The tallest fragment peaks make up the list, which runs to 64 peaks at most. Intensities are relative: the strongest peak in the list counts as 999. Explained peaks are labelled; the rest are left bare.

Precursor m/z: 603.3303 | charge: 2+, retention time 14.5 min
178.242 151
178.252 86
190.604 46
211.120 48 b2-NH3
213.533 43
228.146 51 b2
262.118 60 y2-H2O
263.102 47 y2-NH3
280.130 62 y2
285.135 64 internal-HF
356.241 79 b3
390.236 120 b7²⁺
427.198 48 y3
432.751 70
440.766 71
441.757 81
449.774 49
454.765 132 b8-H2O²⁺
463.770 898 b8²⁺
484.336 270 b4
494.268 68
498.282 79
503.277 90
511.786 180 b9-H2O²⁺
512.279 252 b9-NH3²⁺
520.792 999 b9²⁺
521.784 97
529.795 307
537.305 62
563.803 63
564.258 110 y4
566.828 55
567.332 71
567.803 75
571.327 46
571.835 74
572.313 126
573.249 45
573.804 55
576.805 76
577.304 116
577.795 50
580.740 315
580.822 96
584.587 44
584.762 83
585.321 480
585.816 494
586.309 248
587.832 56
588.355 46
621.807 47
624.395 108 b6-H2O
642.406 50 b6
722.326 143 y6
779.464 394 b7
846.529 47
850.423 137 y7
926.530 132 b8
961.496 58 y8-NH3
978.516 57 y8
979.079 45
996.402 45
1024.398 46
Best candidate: ARKKGTHFNF (99%)
Modified residues: none
Monoisotopic mass: 1204.6465 Da
Backbone bonds with an ion: 7 of 9
Stretches of unproven order: A1-R2, G5-T6

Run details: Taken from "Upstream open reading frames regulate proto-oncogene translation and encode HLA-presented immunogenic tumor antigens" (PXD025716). Taxonomy: Homo sapiens. Digestion: none; peptides measured without protease treatment. The fragments were produced by CID.